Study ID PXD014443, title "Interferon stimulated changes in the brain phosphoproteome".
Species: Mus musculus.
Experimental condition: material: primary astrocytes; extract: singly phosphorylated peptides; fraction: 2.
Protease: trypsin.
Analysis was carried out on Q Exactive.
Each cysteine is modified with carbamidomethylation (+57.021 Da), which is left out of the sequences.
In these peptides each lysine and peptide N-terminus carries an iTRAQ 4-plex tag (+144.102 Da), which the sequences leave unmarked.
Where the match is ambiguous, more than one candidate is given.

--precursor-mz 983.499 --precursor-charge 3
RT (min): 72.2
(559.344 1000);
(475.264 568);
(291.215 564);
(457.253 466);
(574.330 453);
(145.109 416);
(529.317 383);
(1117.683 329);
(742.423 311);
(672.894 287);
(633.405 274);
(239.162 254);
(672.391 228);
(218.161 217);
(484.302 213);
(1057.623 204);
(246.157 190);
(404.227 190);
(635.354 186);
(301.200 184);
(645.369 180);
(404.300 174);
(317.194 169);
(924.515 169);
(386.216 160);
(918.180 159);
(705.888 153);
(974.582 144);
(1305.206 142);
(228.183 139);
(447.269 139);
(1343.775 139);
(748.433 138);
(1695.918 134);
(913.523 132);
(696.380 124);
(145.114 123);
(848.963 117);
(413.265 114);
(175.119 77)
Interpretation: TASAVAGKT[Phospho]PDAS[Phospho]PEPKDQTLK (prob. 99%)
PTMs: phosphorylation on T9 and phosphorylation on S13
Formula: C110[13C]12H208N30[15N]4O45P2
Share of listed intensity explained: 78%
Protein: 26S proteasome non-ATPase regulatory subunit 1 (Psmd1, Q3TXS7)
Location: 303-324
Taxon: Mus musculus
Fragment matches: intact tag 145.109 | a1 218.161 | b1 246.157 | y1 291.215 | b2 317.194 | b3-18 386.216 | b3 404.227 | y2 404.300 | a4 447.269 | b4-18 457.253 | b4 475.264 | b9-98^2+ 529.317 | y7^2+ 559.344 | b5 574.330 | y4 633.405 | b11-98^2+ 635.354 | b6 645.369 | y9^2+ 672.391 | y9^2+ isotope 672.894 | y11-98^2+ 742.423 | y5 748.433 | b8 974.582 | b9-98 1057.623 | y7 1117.683 | y9 1343.775 | y13-98 1695.918